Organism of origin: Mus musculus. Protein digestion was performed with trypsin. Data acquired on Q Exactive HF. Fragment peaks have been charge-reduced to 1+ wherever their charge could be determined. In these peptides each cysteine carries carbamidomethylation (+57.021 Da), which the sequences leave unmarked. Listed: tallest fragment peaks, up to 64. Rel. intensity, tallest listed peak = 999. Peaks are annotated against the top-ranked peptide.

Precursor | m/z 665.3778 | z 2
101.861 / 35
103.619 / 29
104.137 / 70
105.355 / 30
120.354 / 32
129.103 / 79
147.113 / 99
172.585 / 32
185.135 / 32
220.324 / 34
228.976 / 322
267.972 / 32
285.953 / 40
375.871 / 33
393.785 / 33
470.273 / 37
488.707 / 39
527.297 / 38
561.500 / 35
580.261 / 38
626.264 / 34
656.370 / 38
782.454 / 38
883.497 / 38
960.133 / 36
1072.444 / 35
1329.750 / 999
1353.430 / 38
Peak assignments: 1329.750 -> parent, 147.113 -> y1, 129.103 -> y1-H2O, 883.497 -> b9, 656.370 -> parent-H2O^2+, 782.454 -> b8, 527.297 -> b5, 470.273 -> b4
Match: LREAGIAATQTAK 90%
Monoisotopic mass: 1328.7412 Da
Error: -0.1 ppm
Share of listed intensity explained: 58%
Bond coverage: 5 of 12
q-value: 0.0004
Order not fixed by the main ion series: L1-A4, I6-A8, Q10-A12